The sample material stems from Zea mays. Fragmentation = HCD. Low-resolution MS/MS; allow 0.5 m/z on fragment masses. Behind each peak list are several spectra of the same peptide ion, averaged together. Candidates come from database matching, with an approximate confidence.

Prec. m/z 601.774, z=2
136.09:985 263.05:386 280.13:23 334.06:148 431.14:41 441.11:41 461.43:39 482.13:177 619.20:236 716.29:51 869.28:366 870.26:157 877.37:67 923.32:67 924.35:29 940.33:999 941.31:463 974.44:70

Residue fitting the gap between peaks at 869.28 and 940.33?
The separation is 71.05, consistent with alanine (A) at residue mass 71.04.

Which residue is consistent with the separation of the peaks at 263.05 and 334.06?
The difference is 71.01, which corresponds to alanine (A), residue mass 71.04.

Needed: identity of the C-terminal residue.
Arginine (R).

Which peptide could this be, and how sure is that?
YVAYSHC[Carbamidomethyl]FR, probability 99%

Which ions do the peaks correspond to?
* 940.33 = y7
* 941.31 = y7 iso1
* 263.05 = b2
* 869.28 = y6
* 619.20 = y4
* 482.13 = y3
* 870.26 = y6 iso1
* 334.06 = b3
* 923.32 = y7-NH3
* 441.11 = b7^2
* 924.35 = y7-NH3 iso1

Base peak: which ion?
Ion: y7. m/z: 940.33. Corresponds to the last 7 residues (AYSHCFR), charge 1+.

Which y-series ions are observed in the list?
y3, y4, y6 and y7.

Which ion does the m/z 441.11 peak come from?
The ion observed at m/z 441.11 is b7^2. It represents the first 7 residues (YVAYSHC), charge 2+.

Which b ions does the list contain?
b2, b3 and b7.